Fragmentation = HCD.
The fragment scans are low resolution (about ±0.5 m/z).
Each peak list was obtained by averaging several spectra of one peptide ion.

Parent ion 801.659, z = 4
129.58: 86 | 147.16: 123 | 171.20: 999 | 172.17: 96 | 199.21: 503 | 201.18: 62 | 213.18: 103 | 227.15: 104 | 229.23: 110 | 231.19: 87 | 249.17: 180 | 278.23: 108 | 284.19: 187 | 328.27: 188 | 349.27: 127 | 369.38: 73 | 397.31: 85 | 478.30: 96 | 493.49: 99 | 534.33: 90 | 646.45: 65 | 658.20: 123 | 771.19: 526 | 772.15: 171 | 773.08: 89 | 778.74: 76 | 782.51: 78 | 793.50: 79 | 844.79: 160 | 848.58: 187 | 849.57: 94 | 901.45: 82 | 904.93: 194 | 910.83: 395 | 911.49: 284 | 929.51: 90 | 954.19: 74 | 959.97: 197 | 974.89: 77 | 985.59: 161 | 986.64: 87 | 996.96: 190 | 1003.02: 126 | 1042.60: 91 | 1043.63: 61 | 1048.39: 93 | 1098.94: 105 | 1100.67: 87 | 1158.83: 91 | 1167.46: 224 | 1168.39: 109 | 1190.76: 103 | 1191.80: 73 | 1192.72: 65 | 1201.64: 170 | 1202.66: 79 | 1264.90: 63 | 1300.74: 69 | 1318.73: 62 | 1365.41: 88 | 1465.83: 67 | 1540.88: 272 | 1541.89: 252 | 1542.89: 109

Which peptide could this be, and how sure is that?
1. VVEFPDAIHTFFLFPELTDHGTLVEAMK | 0.99

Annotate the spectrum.
147.16 = y1, 171.20 = a2, 199.21 = b2, 278.23 = y2, 328.27 = b3, 349.27 = y3, 478.30 = y4, 493.49 = y9++, 658.20 = y12++, 771.19 = y14++, 778.74 = y20+++, 844.79 = y15++, 848.58 = y8, 849.57 = y8 isotope, 901.45 = y16++, 910.83 = y24+++, 974.89 = y17++, 985.59 = y9, 986.64 = y9 isotope, 1048.39 = y18++, 1098.94 = y19++, 1100.67 = y10, 1167.46 = y20++, 1201.64 = y11, 1202.66 = y11 isotope, 1365.41 = y24++, 1540.88 = y14, 1541.89 = y14 isotope

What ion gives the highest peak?
m/z 171.20 corresponds to a2, i.e. the first 2 residues (VV), charge 1+, minus CO.